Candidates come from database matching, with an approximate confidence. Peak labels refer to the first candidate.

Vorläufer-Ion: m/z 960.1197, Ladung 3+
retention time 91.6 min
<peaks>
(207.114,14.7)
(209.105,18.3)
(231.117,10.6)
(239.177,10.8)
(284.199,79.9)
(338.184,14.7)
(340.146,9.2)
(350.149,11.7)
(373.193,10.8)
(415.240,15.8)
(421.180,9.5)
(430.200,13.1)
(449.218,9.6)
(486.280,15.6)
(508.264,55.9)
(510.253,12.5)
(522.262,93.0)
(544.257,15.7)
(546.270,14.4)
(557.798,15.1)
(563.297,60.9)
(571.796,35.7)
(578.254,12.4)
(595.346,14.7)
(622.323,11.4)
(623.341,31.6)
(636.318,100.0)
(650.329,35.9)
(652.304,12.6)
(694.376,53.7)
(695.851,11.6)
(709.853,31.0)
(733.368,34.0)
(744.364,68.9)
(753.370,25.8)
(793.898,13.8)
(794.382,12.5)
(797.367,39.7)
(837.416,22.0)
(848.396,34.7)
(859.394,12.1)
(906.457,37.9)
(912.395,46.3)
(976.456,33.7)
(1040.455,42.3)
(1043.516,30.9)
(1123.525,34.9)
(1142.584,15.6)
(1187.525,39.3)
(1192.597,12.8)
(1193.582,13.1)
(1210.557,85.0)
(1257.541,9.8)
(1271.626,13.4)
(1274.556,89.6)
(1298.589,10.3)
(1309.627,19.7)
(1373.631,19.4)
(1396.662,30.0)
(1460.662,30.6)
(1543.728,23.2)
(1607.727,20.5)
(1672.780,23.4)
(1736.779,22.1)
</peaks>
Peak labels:
338.184  y2
563.297  y4
650.329  y5
797.367  y6
912.395  y7
1040.455  y8
1187.525  y9
1274.556  y10
1373.631  y11
1460.662  y12
1607.727  y13
1736.779  y14
284.199  b3
415.240  b4
486.280  b5
623.341  b6
694.376  b7
906.457  b9
1043.516  b10
522.262  b10++
1142.584  b11
571.796  b11++
1271.626  b12
636.318  b12++
709.853  b13++
753.370  b14++
449.218  y3-NH3
546.270  y4-NH3
733.368  y6-CH4SO
848.396  y7-CH4SO
976.456  y8-CH4SO
1123.525  y9-CH4SO
1210.557  y10-CH4SO
1257.541  y10-NH3
1309.627  y11-CH4SO
1396.662  y12-CH4SO
1543.728  y13-CH4SO
1672.780  y14-CH4SO
744.364  b14-H2O++
793.898  b15-H2O++
837.416  b16-H2O++
595.346  a6
209.105  internal AH
231.117  internal VM
340.146  internal MAH
350.149  internal PDH
Plausible peptides:
* AIVMAHAPDHVEFSVSFQDM(+15.99)SPQYR, probability 99%
Mods: oxidation on M20
Elemental formula: C127H188N34O39S2
Precursor error: +5.5 ppm
Intensity explained: 85%
Neutral mass: 2877.337 Da
Order taken from the database: A1-V3, P8-D9, P22-Q23, Y24-R25

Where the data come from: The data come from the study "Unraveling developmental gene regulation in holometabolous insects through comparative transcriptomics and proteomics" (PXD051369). The sample under study is from Bombyx mori. Sample details: material: whole animal; time: egg, freshly laid (white); stage: egg. The protease used was trypsin. Mass spectrometer: Orbitrap Exploris 480. Fragmentation method: HCD.